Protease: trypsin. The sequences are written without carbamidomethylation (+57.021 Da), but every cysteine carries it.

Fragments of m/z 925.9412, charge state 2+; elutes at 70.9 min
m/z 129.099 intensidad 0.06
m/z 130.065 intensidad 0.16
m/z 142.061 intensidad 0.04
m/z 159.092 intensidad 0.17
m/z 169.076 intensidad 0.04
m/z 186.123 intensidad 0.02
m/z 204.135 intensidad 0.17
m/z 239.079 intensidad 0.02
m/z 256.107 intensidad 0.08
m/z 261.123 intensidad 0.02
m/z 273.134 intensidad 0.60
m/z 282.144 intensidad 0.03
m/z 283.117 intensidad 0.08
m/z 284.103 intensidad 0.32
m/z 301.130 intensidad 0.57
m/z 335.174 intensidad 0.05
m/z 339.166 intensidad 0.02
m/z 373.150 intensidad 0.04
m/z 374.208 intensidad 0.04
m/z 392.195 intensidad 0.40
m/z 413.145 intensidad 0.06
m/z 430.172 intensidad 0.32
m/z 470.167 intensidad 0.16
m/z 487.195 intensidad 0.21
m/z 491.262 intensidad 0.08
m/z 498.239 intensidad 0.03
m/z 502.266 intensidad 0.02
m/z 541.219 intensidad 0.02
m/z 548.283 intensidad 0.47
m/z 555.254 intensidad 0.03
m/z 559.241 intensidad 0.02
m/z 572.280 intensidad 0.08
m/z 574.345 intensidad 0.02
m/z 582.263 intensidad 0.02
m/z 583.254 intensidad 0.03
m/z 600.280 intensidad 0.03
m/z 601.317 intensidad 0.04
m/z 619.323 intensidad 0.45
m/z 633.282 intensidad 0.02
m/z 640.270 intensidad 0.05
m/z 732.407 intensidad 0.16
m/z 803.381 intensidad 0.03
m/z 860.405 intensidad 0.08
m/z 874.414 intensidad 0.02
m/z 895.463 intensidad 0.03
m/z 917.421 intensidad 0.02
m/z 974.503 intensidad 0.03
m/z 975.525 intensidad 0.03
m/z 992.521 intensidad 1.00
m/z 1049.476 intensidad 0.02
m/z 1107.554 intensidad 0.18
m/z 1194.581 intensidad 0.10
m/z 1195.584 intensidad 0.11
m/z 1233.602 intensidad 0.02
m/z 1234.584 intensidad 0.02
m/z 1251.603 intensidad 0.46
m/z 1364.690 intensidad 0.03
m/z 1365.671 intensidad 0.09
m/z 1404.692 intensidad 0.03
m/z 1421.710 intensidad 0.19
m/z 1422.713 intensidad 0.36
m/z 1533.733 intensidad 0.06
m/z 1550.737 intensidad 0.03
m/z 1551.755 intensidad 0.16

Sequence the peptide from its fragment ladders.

Precursor: m/z 925.9412; charge: 2+; neutral mass: 1849.868 Da.

y series, read from the C-terminus, beginning at water plus a proton (19.018):
y2 204.135: +185.117 = a gap that may be G + K (this step gives no order)
y3 335.174: +131.039 = M
y4 392.195: +57.021 = G
y5 491.262: +99.067 = V
y6 548.283: +57.021 = G
y7 619.323: +71.040 = A
y8 732.407: +113.084 = L/I
y9 895.463: +163.056 = Y
y10 992.521: +97.058 = P
y11 1107.554: +115.033 = D
y12 1194.581: +87.027 = S
y13 1251.603: +57.022 = G
y14 1364.690: +113.087 = L/I
y15 1421.710: +57.020 = G
y16 1550.737: +129.027 = E
MH+ exceeds the last y ion by 300.14, corresponding to a gap that may be H + Y, or N + W (this step gives no order)

The b ladder begins at 1.007 (a proton) and is read from the N-terminus:
b2 301.130: +300.123 = a gap that may be H + Y, or N + W (this step gives no order)
b3 430.172: +129.042 = E
b4 487.195: +57.023 = G
b5 600.280: +113.085 = L/I

Putting the steps together: <300.123>EGLGSDPYLAGVGM<185.117>. This is not a full sequence. Leu and Ile weigh the same, so both are written L.

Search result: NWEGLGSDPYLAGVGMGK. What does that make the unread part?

- NW: calculated 300.122, observed 300.123
- GK: calculated 185.116, observed 185.117
Calculated mass 1849.867 Da; observed 1849.868 Da.

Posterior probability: 0.99
Peaks accounted for: imm(W) 159.092, y2-H2O 186.123, y2 204.135, int. PY 261.123, a2 273.134, b2-H2O 283.117, b2-NH3 284.103, b2 301.130, y3 335.174, int. WEG 373.150, int. PYL 374.208, y4 392.195, b3-NH3 413.145, b3 430.172, b4-NH3 470.167, b4 487.195, y5 491.262, int. PYLAG 502.266, y6 548.283, a5 572.280, b5-H2O 582.263, b5-NH3 583.254, b5 600.280, y7 619.323, b6-NH3 640.270, y8 732.407, y17-NH3++ 860.405, y9 895.463, prec-NH3++ 917.421, y10 992.521, y11 1107.554, y12 1194.581, y12 isotope 1195.584, y13-H2O 1233.602, y13-NH3 1234.584, y13 1251.603, y14 1364.690, y15-NH3 1404.692, y15 1421.710, y16-NH3 1533.733, y16 1550.737